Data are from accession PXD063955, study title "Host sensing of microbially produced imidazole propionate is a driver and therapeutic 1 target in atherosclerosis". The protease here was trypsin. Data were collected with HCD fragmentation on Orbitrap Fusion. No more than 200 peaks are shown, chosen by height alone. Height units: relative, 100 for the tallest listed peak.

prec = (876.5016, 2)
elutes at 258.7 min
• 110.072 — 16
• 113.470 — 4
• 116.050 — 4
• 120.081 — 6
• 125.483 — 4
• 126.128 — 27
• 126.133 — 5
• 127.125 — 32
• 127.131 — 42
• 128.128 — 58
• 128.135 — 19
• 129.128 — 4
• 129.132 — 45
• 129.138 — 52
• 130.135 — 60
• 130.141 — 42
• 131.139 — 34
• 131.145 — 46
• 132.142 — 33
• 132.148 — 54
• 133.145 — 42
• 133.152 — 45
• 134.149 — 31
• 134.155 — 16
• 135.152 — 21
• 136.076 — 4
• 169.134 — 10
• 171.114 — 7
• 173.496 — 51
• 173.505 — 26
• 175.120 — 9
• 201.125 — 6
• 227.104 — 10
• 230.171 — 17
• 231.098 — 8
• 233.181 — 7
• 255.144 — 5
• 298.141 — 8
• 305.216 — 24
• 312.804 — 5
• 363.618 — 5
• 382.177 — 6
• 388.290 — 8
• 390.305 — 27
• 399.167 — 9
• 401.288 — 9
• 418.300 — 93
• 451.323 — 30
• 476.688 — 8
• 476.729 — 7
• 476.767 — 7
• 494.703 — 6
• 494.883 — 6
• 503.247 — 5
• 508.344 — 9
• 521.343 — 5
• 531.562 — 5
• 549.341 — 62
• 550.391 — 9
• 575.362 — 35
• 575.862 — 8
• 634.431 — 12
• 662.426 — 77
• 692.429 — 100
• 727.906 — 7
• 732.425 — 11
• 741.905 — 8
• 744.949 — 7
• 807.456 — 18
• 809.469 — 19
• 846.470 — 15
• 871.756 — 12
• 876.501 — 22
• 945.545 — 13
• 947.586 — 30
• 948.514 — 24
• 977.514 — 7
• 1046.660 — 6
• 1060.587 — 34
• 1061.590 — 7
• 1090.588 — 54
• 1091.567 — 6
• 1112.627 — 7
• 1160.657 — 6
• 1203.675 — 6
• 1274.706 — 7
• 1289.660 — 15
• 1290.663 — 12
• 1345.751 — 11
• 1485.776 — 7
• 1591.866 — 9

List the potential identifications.
[+304.2071]-IMLPWDPSGK[+304.2071]
Probability correct: 99%

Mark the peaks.
451.323 y1; 508.344 y2; 692.429 y4; 807.456 y5; 1090.588 y7; 1203.675 y8; 418.300 b1; 549.341 b2; 662.426 b3; 1060.587 b6; 390.305 a1; 521.343 a2; 634.431 a3; 399.167 int. PWD; 305.216 intact tag; 126.128 reporter ion; 126.133 reporter ion; 127.125 reporter ion; 127.131 reporter ion; 128.128 reporter ion; 128.135 reporter ion; 129.128 reporter ion; 129.132 reporter ion; 129.138 reporter ion; 130.135 reporter ion; 130.141 reporter ion; 131.139 reporter ion; 131.145 reporter ion; 132.142 reporter ion; 132.148 reporter ion; 133.145 reporter ion; 133.152 reporter ion; 134.149 reporter ion; 134.155 reporter ion; 135.152 reporter ion; 1061.590 b6 iso1

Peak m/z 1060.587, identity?
m/z 1060.587, ion b6, the first 6 residues (IMLPWD), charge 1+.

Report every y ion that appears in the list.
y1, y2, y4, y5, y7 and y8.

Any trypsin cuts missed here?
No missed cleavages.